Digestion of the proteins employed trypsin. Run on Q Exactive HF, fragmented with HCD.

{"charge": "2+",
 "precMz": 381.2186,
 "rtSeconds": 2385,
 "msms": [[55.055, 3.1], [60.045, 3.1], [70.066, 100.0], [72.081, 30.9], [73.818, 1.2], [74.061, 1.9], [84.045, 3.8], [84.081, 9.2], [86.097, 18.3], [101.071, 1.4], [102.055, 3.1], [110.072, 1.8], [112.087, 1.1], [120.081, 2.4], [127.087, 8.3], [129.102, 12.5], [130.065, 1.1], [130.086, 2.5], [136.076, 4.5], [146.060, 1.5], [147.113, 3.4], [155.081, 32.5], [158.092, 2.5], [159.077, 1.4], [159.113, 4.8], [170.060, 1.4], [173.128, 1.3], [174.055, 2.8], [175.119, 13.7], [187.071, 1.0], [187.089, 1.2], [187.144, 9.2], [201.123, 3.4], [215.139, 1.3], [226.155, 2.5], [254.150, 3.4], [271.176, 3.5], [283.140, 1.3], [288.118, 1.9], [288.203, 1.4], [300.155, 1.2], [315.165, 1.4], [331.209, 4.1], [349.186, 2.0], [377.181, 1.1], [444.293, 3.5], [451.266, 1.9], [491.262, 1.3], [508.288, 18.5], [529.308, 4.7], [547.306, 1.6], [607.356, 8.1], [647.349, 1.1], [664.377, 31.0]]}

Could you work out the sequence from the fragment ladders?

With m/z 381.2186 and charge 2+, the precursor has a neutral mass of 760.423 Da.

y series read C-terminus first; origin at water plus a proton (19.018):
y1 175.119: +156.101 = R
y2 288.203: +113.084 = L/I
y3 451.266: +163.063 = Y
y4 508.288: +57.022 = G
y5 607.356: +99.068 = V
y6 664.377: +57.021 = G
From the final y ion to the full peptide (MH+): 97.05 = P

b ions in order from the N-terminus, measured from a proton (1.007):
b2 155.081: +154.074 = maybe G + P; order not shown
b3 254.150: +99.069 = V

Spectrum assigned to PGVGYIR (calc. 760.423 Da). The masses do not tell L from I, so that choice is not read from the ladders.

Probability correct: 99%
Annotation: immonium P (70.07) | immonium V (72.08) | immonium L/I (86.10) | immonium R-NH3 (112.09) | a2 (127.09) | immonium Y (136.08) | b2 (155.08) | y1-NH3 (158.09) | y1 (175.12) | a3 (226.16) | b3 (254.15) | y2-NH3 (271.18) | y2 (288.20) | GVGY internal (377.18) | y3 (451.27) | y4-NH3 (491.26) | y4 (508.29) | y5 (607.36) | y6-NH3 (647.35) | y6 (664.38)